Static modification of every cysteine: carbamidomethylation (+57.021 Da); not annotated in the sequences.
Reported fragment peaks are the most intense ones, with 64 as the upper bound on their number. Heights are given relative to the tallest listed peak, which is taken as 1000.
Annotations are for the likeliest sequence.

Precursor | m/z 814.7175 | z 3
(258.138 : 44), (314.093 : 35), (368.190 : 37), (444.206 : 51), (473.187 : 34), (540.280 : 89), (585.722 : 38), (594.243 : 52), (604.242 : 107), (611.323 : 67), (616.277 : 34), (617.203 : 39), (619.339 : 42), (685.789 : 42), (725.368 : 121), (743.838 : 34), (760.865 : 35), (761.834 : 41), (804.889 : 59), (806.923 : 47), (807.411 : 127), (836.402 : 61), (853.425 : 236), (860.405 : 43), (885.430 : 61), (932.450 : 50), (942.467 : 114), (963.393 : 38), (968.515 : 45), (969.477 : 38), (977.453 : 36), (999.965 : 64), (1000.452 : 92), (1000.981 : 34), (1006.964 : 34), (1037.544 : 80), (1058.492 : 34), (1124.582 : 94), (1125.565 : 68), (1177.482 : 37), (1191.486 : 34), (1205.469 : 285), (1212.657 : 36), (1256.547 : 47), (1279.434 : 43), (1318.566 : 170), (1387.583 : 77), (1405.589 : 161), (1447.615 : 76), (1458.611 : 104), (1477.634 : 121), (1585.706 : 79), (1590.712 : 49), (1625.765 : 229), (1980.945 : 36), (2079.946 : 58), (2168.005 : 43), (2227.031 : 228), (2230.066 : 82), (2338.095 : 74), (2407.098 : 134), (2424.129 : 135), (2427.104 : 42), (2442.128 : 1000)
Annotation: {"540.280": "y(4)", "611.323": "y(5) +A", "725.368": "y(6) +N", "853.425": "y(7) +Q", "1037.544": "y(9) +AL", "1124.582": "y(10) +S", "619.339": "y(11)²⁺ +L", "942.467": "y(16)²⁺", "999.965": "y(17)²⁺ +D", "2227.031": "y(19) +DL", "444.206": "b(4)", "1205.469": "b(10)", "1318.566": "b(11) +L", "1405.589": "b(12) +S", "2168.005": "b(19)", "836.402": "y(7)-NH3", "807.411": "y(14)-H2O²⁺", "1980.945": "y(17)-H2O", "2338.095": "y(20)-NH3", "314.093": "b(3)-NH3", "594.243": "b(10)-H2O²⁺", "1387.583": "b(12)-H2O", "1458.611": "b(13)-H2O", "1177.482": "a(10)", "2442.128": "p"}
Plausible peptides:
1. SQDLDDHQHELSALQNAHQQK	0.99
Modifications: none; Chemical formula: C100H156N34O38; Calculated mass: 2441.1320 Da; Precursor error: -0.5 ppm; Share of listed intensity explained: 60%; Cleavages seen: 11 of 20

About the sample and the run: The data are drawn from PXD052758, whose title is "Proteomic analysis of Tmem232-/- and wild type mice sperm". Sample organism: Mus musculus. Sample details: material: sperm from caudal epididymis; time: 8 weeks old; multiplexed genotypes: Tmem232 knockout and wild type. The proteins had been digested by trypsin. The data come from timsTOF Pro. Fragments with a clear isotope pattern were recalculated as singly charged ions.